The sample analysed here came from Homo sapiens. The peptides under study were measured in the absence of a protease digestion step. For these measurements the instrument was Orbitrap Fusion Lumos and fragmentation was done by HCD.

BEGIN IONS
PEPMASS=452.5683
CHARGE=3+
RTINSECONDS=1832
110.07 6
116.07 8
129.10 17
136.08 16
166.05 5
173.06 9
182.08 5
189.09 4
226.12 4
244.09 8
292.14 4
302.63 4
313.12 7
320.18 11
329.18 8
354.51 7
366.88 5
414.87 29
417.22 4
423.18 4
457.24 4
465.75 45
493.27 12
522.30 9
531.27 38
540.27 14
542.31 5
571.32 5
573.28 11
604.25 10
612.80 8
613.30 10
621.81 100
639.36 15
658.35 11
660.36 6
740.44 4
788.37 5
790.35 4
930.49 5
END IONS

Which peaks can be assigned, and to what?
y10++ at 621.81, y10+++ at 414.87, immonium Y at 136.08, internal PQREK at 639.36, y9++ at 573.28, y5 at 604.25, y10-NH3++ at 613.30, y10-H2O++ at 612.80, y2 at 313.12, immonium H at 110.07, y1 at 182.08, internal QREK at 542.31, internal PGHM at 423.18, internal PGH at 292.14, y5++ at 302.63

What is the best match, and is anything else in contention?
IPQREKPGHMY (prob. 0.99)